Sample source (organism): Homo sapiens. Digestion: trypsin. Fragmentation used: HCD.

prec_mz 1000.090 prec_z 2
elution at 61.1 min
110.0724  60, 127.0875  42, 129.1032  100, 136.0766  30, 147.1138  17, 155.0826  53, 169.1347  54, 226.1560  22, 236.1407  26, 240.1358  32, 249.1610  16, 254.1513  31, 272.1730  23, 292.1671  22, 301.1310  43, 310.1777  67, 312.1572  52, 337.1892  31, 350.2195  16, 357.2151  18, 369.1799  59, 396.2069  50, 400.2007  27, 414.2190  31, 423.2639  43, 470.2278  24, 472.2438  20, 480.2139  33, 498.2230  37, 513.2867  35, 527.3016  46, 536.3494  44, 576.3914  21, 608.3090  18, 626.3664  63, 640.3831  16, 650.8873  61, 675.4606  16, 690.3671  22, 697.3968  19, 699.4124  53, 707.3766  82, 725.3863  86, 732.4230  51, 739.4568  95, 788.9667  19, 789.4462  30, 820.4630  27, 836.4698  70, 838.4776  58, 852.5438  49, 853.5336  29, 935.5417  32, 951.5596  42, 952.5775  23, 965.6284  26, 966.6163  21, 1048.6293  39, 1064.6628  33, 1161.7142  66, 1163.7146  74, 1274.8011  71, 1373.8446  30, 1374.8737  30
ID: GPVDEKVIILVHYLLYK
ID confidence: 99%
Other possibilities: nothing close
Mods: none | Formula: C97H155N21O24 | Monoisotopic mass: 1998.1554 Da | Explained intensity: 72% | Source protein: Melanoma-associated antigen B10 (MAGEB10, Q96LZ2) | Organism: Homo sapiens | Observed mass: 1998.165 Da | Residues whose order the peaks leave open: G1-P2, K6-V7
Identified fragments:
129.1032 → y1-H2O
725.3863 → b7
707.3766 → b7-H2O
1163.7146 → b11
1274.8011 → y10
836.4698 → y6
310.1777 → y2
1161.7142 → y9
650.8873 → b12++
110.0724 → H immonium
369.1799 → b4
838.4776 → b8
699.4124 → y5
155.0826 → b2
312.1572 → PVD internal
732.4230 → b13++
527.3016 → HYLL internal
536.3494 → y4
301.1310 → HY internal
423.2639 → y3
127.0875 → a2
951.5596 → b9
1048.6293 → y8
498.2230 → b5
513.2867 → LVHY internal
480.2139 → b5-H2O
935.5417 → y7
414.2190 → HYL internal
254.1513 → b3
136.0766 → Y immonium
820.4630 → b8-H2O
400.2007 → VHY internal
236.1407 → b3-H2O
470.2278 → a5
226.1560 → a3
292.1671 → y2-H2O
472.2438 → VDEK internal
697.3968 → a7
788.9667 → b14++
357.2151 → EKV internal
608.3090 → b6-H2O
147.1138 → y1
350.2195 → LVH internal